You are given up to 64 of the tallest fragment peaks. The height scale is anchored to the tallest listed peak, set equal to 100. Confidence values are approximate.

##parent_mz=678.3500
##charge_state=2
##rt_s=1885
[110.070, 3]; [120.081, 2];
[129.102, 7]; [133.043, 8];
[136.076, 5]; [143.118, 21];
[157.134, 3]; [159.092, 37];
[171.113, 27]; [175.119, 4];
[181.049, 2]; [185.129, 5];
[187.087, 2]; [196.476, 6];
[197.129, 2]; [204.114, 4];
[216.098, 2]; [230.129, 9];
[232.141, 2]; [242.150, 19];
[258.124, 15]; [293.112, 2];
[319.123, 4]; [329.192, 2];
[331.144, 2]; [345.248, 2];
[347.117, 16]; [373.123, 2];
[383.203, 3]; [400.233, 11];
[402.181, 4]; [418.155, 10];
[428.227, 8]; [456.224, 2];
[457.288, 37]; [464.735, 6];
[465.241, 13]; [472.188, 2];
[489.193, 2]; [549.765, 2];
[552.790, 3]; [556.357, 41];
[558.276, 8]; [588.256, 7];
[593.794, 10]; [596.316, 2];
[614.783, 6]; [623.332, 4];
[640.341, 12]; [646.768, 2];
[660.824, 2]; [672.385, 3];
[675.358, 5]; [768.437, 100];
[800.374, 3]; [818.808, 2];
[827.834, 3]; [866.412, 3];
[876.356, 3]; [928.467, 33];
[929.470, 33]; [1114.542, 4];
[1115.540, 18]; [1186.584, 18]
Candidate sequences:
1. AVAWC[+57.0215]PDVPGRK - 0.99
Formula: C60H94N18O16S
Monoisotopic mass: 1354.6816 Da
Precursor mass error: +2.8 ppm
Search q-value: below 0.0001
Species: Sordaria macrospora
Observed mass: 1354.685 Da
Order not fixed by the main ion series: A1-V2, P6-D7, P9-K12
Peak identities: y1-H2O = 129.102, Imm-C(cam) = 133.043, a2 = 143.118, Imm-W = 159.092, b2 = 171.113, VP internal = 197.129, AW-CO internal = 230.129, b3 = 242.150, AW internal = 258.124, WC[+57.0215]-CO internal = 319.123, WC[+57.0215] internal = 347.117, a4 = 400.233, AWC[+57.0215] internal = 418.155, b4 = 428.227, y8-NH3²⁺ = 456.224, y4 = 457.288, y8²⁺ = 464.735, C[+57.0215]PDV internal = 472.188, y5 = 556.357, b5 = 588.256, y7 = 768.437, y8 = 928.467, y8+i = 929.470, y9 = 1114.542

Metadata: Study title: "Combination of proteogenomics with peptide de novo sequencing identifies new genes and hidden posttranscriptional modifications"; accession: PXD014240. The origin of the sample is Sordaria macrospora. Recorded for this sample: strain: R19027 (wild type); genotype: wild type; genome: PRJNA391581; material: mycelium; time: 7 days; medium: BMM liquid medium; method: trypsin digestion, pH 8. Digestion of the proteins employed trypsin.